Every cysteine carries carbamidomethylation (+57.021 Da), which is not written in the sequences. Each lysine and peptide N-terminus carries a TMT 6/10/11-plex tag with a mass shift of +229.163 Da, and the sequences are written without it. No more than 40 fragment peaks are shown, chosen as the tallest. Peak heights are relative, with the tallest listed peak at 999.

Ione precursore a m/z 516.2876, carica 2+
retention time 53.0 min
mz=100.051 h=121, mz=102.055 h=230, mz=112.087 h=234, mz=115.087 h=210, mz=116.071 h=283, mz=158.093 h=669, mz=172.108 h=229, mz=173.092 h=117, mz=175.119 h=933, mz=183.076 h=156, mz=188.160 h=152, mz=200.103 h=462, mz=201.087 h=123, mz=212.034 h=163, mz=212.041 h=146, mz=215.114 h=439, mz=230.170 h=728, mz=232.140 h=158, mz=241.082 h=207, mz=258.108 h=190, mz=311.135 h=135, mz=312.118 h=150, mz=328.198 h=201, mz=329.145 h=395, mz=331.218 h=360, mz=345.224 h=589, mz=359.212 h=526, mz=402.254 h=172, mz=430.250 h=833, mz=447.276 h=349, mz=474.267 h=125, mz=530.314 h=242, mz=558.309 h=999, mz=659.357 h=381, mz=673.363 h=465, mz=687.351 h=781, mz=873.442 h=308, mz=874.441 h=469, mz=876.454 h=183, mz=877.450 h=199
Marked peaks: 175.119 [y1 +R], 232.140 [y2 +G], 345.224 [y3 +L], 474.267 [y4 +E], 673.363 [y6 +AQ], 359.212 [b1 +E], 430.250 [b2 +A], 558.309 [b3 +Q], 687.351 [b4 +E], 158.093 [y1-NH3], 215.114 [y2-NH3], 328.198 [y3-NH3], 331.218 [a1], 402.254 [a2], 530.314 [a3], 659.357 [a4], 172.108 [internal AQ-CO], 200.103 [internal AQ], 258.108 [internal QE], 311.135 [internal AQE-H2O], 329.145 [internal AQE], 102.055 [Imm-E], 112.087 [Imm-R-NH3], 230.170 [tag ion]
Likeliest peptide: EAQELGR
Posterior probability: 99%
Other possibilities: none
Chemical formula: C40[13C]4H75N12[15N]O15
Calculated monoisotopic mass: 1030.5610 Da
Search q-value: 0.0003
Protein's organism: Drosophila melanogaster
Order taken from the database: none

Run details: The origin of the sample is Drosophila melanogaster. Experimental condition: material: whole embryos; time: 3-5 h after egg laying (post-MZT); extract: iPOND streptavidin pull-down of EdU-labelled nascent chromatin; multiplexed conditions: EdU pulse and thymidine chase replicates. Proteolysis: trypsin. Fragmented by HCD.